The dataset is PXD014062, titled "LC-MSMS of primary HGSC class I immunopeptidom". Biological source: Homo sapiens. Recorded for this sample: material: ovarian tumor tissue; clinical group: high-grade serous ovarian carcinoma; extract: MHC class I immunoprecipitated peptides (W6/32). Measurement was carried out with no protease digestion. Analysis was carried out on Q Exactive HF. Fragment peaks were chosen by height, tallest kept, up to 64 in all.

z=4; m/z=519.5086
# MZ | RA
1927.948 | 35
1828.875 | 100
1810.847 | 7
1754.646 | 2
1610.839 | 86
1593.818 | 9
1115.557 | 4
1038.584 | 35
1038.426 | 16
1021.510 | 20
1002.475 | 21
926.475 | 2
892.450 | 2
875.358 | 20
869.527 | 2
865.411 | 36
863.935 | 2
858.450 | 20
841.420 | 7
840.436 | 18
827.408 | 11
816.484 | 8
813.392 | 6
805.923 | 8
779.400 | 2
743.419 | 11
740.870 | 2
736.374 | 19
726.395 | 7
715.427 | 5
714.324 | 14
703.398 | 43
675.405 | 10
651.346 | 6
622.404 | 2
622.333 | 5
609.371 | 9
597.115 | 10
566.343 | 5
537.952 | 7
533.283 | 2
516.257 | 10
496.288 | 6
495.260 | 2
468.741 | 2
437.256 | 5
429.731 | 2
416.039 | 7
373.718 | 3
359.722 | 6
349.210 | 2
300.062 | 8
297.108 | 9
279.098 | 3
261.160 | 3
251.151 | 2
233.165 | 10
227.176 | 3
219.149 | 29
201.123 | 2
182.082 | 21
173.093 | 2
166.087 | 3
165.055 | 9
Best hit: FVCDIRPEIHENYRING
Match probability: 99%
Next best: none close
Elemental formula: C91H139N27O27S
Monoisotopic mass: 2074.0054 Da
Matched intensity: 46%
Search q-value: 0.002
Source protein: V-type proton ATPase subunit G 1 (ATP6V1G1, O75348)
Measured neutral mass: 2074.005 Da
Residues the ladder does not order: C3-D4, I5-E8, Y13-G17
Identified fragments: 219.149 -> a2; 251.151 -> internal IH; 496.288 -> internal IRPE; 622.333 -> y5; 736.374 -> y6; 740.870 -> y12-NH3^2; 805.923 -> y13^2; 865.411 -> y7; 1002.475 -> y8; 1115.557 -> y9; 1593.818 -> y13-NH3; 1610.839 -> y13; 1828.875 -> y15; 1927.948 -> y16